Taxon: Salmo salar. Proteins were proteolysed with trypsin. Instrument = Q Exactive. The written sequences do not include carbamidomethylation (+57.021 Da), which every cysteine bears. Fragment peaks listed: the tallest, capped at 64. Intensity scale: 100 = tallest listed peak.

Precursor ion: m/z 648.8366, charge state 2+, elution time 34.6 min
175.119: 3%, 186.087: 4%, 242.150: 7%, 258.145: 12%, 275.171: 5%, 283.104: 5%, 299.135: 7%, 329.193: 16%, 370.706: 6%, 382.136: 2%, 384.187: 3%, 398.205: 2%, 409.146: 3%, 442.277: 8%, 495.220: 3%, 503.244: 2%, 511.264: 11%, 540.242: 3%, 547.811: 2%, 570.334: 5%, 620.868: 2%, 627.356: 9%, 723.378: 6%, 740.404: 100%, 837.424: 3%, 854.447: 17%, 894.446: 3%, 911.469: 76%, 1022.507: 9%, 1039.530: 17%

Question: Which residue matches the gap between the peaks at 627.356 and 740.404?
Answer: A difference of 113.048 is observed; it matches proline (P) with oxidation, residue mass 113.048.

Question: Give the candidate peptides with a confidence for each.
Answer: SGLQGNP[Oxidation]GQLGPR
P(correct): 0.90

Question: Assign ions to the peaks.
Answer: 740.404 [y7] | 911.469 [y9] | 1039.530 [y10] | 854.447 [y8] | 329.193 [y3] | 258.145 [b3] | 1022.507 [y10-NH3] | 627.356 [y6] | 442.277 [y4] | 242.150 [int. LQ] | 299.135 [int. P[Oxidation]GQ] | 723.378 [y7-NH3] | 370.706 [y7++] | 570.334 [y5] | 186.087 [int. QG] | 837.424 [y8-NH3] | 540.242 [b6-NH3] | 175.119 [y1] | 894.446 [y9-NH3]

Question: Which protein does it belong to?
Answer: Complement C1q subcomponent subunit B (C1QB, C0HBS7), residues 86 to 98.

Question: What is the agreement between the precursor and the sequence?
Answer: With a calculated m/z of 648.8364, the error comes to +0.3 ppm.